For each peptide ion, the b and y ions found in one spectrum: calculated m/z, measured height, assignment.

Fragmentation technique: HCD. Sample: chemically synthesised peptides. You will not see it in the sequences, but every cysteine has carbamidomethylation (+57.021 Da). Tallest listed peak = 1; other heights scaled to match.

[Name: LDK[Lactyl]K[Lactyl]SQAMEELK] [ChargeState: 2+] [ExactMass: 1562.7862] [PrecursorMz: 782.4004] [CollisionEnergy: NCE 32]
m/z,rel_int,assignment
147.113,0.443,y1
260.197,0.205,y2
389.239,0.125,y3
429.234,0.659,b3
518.282,0.190,y4
568.287,0.028,y9^2
588.284,0.062,b9^2
629.350,0.103,b4
649.323,0.229,y5
668.345,0.146,y10^2
709.348,0.007,b11^2
716.383,0.042,b5
720.360,0.236,y6
848.418,0.193,y7
915.478,0.026,b7
935.450,1.000,y8
1046.519,0.016,b8
1135.566,0.425,y9
1175.561,0.005,b9
1335.682,0.061,y10
1417.688,0.021,b11
1450.709,0.024,y11
//

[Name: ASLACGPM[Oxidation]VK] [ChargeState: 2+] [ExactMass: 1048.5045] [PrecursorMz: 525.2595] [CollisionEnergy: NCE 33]
m/z,rel_int,assignment
147.113,0.533,y1
159.076,0.532,b2
246.181,0.172,y2
272.160,0.701,b3
343.198,0.217,b4
393.217,0.050,y3
490.269,0.323,y4
547.291,1.000,y5
560.250,0.044,b6
657.302,0.045,b7
//

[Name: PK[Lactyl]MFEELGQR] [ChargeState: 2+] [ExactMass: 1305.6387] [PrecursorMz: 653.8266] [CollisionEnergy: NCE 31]
m/z,rel_int,assignment
175.119,0.315,y1
298.176,0.856,b2
303.178,0.086,y2
360.199,0.152,y3
429.217,0.228,b3
473.283,0.207,y4
566.771,0.015,b9^2
576.285,0.031,b4
602.326,0.112,y5
605.300,0.195,y9^2
705.328,0.030,b5
731.368,0.246,y6
834.370,0.071,b6
878.437,0.808,y7
947.454,0.033,b7
1004.476,0.003,b8
1009.477,1.000,y8
1209.593,0.640,y9
//

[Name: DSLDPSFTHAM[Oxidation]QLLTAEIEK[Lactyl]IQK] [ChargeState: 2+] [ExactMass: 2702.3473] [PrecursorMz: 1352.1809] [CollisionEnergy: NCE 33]
m/z,rel_int,assignment
147.113,0.328,y1
203.066,0.261,b2
275.171,0.854,y2
316.150,0.269,b3
388.255,0.821,y3
431.177,0.494,b4
588.372,1.000,y4
717.414,0.650,y5
762.330,0.187,b7
830.498,0.446,y6
959.541,0.217,y7
1030.578,0.372,y8
1071.474,0.613,b10
1131.626,0.558,y9
1137.096,0.179,y19^2
1244.710,0.338,y10
1357.794,0.157,y11
1459.652,0.152,b13
1572.736,0.166,b14
//

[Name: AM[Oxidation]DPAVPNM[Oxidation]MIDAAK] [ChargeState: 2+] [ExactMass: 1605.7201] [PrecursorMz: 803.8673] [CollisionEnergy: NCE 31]
m/z,rel_int,assignment
147.113,0.168,y1
218.150,0.073,y2
219.080,0.163,b2
289.187,0.046,y3
334.107,0.377,b3
404.214,0.020,y4
431.159,0.064,b4
502.197,0.160,b5
503.738,0.105,y9^2
553.273,0.022,y10^2
601.265,0.315,b6
637.318,0.091,y12^2
648.339,0.031,y6
795.374,0.098,y7
812.361,0.004,b8
909.417,0.022,y8
1006.470,1.000,y9
1105.538,0.080,y10
1176.575,0.028,y11
1203.521,0.006,b11
1273.628,0.156,y12
1388.655,0.025,y13
//

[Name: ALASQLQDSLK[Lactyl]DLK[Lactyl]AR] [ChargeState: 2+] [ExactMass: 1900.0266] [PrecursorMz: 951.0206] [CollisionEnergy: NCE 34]
m/z,rel_int,assignment
175.119,0.509,y1
185.128,0.584,b2
246.156,0.304,y2
256.166,0.290,b3
343.198,0.087,b4
446.272,0.375,y3
471.256,0.219,b5
559.356,0.350,y4
674.383,0.435,y5
874.499,0.481,y6
987.583,0.294,y7
1074.615,0.765,y8
1189.642,1.000,y9
1317.701,0.956,y10
1430.785,0.742,y11
1645.875,0.142,y13
//

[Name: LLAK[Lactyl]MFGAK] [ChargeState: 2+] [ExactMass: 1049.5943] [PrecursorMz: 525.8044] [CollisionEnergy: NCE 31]
m/z,rel_int,assignment
147.113,0.176,y1
218.150,0.044,y2
227.175,0.350,b2
275.171,0.140,y3
298.213,0.018,b3
377.202,0.023,y6^2
388.722,0.004,b6^2
412.720,0.104,y7^2
422.240,0.202,y4
469.262,0.107,y8^2
553.280,0.298,y5
629.369,0.001,b5
753.396,0.215,y6
824.433,1.000,y7
904.496,0.001,b8
937.518,0.186,y8
//

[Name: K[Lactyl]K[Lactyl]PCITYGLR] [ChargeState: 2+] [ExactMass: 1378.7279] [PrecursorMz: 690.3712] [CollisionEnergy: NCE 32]
m/z,rel_int,assignment
175.119,1.000,y1
288.203,0.076,y2
345.224,0.066,y3
401.239,0.944,b2
441.729,0.177,y7^2
498.292,0.044,b3
508.288,0.037,y4
609.336,0.250,y5
722.420,0.067,y6
771.407,0.026,b5
872.455,0.255,b6
1035.518,0.035,b7
//

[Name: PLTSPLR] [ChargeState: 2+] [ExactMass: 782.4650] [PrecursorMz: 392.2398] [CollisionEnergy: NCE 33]
m/z,rel_int,assignment
175.119,0.293,y1
211.144,0.204,b2
288.203,0.014,y2
312.192,0.021,b3
385.256,0.119,y3
399.224,0.015,b4
472.288,0.179,y4
573.336,1.000,y5
686.420,0.573,y6
//

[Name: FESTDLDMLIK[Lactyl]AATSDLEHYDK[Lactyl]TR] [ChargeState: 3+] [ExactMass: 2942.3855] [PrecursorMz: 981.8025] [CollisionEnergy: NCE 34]
m/z,rel_int,assignment
175.119,0.681,y1
276.167,0.219,y2
277.118,0.994,b2
476.283,0.958,y3
591.310,0.261,y4
754.355,0.733,y12^2
754.371,0.733,b13^2
754.373,0.733,y5
891.432,1.000,y6
1020.474,0.433,y7
1133.559,0.544,y8
1335.618,0.413,y10
1436.665,0.407,y11
1507.702,0.713,y12
1578.739,0.613,y13
1778.856,0.342,y14
//

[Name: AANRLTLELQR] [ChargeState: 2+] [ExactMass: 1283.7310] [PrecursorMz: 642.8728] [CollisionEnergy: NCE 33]
m/z,rel_int,assignment
143.081,0.198,b2
175.119,0.249,y1
257.124,0.016,b3
303.178,0.152,y2
416.262,0.157,y3
545.304,0.232,y4
658.388,0.255,y5
759.436,0.998,y6
872.520,1.000,y7
//